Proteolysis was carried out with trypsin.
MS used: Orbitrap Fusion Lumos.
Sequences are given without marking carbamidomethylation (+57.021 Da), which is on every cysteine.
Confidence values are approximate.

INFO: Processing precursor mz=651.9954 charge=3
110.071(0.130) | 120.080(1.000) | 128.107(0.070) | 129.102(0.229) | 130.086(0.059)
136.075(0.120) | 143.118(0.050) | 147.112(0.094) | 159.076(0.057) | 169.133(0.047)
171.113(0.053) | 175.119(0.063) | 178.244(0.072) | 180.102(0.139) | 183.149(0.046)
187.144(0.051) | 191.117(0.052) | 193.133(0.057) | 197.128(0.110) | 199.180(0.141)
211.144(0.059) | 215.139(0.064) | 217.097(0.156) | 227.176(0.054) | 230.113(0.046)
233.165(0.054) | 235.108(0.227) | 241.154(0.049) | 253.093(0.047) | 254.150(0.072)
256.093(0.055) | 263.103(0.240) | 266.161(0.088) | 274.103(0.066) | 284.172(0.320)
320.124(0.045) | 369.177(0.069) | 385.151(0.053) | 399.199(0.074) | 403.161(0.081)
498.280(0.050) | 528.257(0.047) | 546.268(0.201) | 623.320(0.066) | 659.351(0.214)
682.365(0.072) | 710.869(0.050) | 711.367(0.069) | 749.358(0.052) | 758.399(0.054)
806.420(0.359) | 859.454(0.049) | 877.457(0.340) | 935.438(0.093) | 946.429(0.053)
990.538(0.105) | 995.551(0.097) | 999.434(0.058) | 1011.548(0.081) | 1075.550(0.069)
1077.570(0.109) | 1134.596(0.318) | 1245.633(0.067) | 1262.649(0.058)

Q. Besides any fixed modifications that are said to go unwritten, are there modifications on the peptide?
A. Yes, this peptide has deamidation on N2.

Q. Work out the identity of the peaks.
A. 110.071 [imm. H], 120.080 [imm. F], 129.102 [y1-18], 130.086 [y1-17], 143.118 [LG-28 internal], 147.112 [y1], 159.076 [GT internal], 171.113 [LG internal], 187.144 [TL-28 internal], 197.128 [TL-18 internal], 215.139 [TL internal], 230.113 [TQ internal], 235.108 [a2], 253.093 [DH internal], 256.093 [N[Deamidated]GT-18 internal], 263.103 [b2], 266.161 [y2-18], 274.103 [N[Deamidated]GT internal], 284.172 [y2], 320.124 [b3], 399.199 [y3], 403.161 [b4-18], 528.257 [y4-18], 546.268 [y4], 623.320 [y11-17^2], 659.351 [y5], 710.869 [y13^2], 711.367 [y13^2 iso1], 758.399 [y14-18^2], 806.420 [y6], 859.454 [y7-18], 877.457 [y7], 946.429 [b10-18], 990.538 [y8], 1077.570 [y9], 1134.596 [y10], 1245.633 [y11-17], 1262.649 [y11]

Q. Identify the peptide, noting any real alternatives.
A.
  FN[Deamidated]GTLGTQGSLAFLFDHK	0.98